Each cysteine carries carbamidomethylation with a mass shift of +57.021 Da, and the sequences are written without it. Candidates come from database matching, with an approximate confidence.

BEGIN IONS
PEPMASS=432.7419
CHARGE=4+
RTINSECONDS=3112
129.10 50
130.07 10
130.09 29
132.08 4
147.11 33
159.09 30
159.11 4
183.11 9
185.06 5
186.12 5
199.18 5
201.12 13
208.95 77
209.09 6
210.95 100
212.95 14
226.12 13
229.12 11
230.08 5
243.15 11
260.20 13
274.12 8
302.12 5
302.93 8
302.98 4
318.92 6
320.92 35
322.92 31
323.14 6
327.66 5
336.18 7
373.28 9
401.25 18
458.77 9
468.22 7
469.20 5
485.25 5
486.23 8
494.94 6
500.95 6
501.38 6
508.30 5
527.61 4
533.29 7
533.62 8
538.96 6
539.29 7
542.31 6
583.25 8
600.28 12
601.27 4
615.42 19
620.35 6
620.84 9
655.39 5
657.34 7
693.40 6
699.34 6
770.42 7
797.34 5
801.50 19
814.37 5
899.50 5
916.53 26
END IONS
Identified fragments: {"y1": 147.11, "y2": 260.20, "y3": 373.28, "y4": 501.38, "y5": 615.42, "y6": 801.50, "y6 2+": 401.25, "y7": 916.53, "y7 2+": 458.77, "y8 2+": 508.30, "y11 2+": 693.40, "y13 3+": 538.96, "b2": 229.12, "y1-H2O": 129.10, "y1-NH3": 130.09, "y7-NH3": 899.50, "y10-H2O 2+": 620.35, "y10-NH3 2+": 620.84, "a2": 201.12, "internal NKQN": 485.25, "internal DNKQ": 486.23, "internal WNKL": 542.31, "imm W": 159.09, "y13 3+ isotope": 539.29}
First choice: LDNKQNVDWNKLIK, 99%
Elemental formula: C77H126N22O23 | Error: +1.1 ppm | Intensity explained: 42% | Bond coverage: 11 of 13 | Neutral mass: 1726.938 Da

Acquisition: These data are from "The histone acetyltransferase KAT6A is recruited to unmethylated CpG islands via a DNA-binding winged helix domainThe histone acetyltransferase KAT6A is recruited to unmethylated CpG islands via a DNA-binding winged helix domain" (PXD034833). The biological material was derived from Homo sapiens. Conditions of this sample: strain: HEK293; material: cells; extract: FLAG immunoprecipitation. Digestion of the proteins employed trypsin. Instrument: Q Exactive HF (fragmentation by HCD).